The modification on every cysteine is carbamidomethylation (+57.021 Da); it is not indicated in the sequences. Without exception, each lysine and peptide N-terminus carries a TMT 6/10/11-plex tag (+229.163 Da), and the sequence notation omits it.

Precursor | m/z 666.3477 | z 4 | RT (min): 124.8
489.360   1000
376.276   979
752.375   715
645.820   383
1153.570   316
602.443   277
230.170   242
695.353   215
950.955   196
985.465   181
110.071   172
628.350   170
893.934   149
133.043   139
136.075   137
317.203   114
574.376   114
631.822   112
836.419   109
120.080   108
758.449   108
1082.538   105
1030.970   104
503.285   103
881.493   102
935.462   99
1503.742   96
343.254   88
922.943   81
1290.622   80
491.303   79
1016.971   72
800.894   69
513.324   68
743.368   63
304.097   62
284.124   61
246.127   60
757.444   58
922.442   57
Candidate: SPVN(+0.98)GSYFAHVNPADGGCLLK [high, 99%]
Monoisotopic mass: 2661.3627 Da | Mass error: -0.4 ppm | Bonds covered: 17 of 20 | Protein's organism: Felis catus | Neutral mass: 2661.362 Da
Ions assigned: y1 376.28 | y2 489.36 | y3 602.44 | b1 317.20 | b3 513.32 | b4 628.35 | b7 935.46 | b8 1082.54 | b9 1153.57 | b10 1290.62 | b10²⁺ 645.82 | b11²⁺ 695.35 | b12 1503.74 | b12²⁺ 752.38 | b13²⁺ 800.89 | b14²⁺ 836.42 | b15²⁺ 893.93 | b16²⁺ 922.44 | b17²⁺ 950.96 | b18²⁺ 1030.97 | b12-H2O²⁺ 743.37 | PAD internal 284.12 | imm H 110.07 | imm F 120.08 | imm C(cam) 133.04 | imm Y 136.08 | intact tag 230.17 | b16²⁺ 13C 922.94

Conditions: The sample material stems from Felis catus. Proteolysis was carried out with trypsin. Spectra were acquired on Orbitrap Fusion Lumos.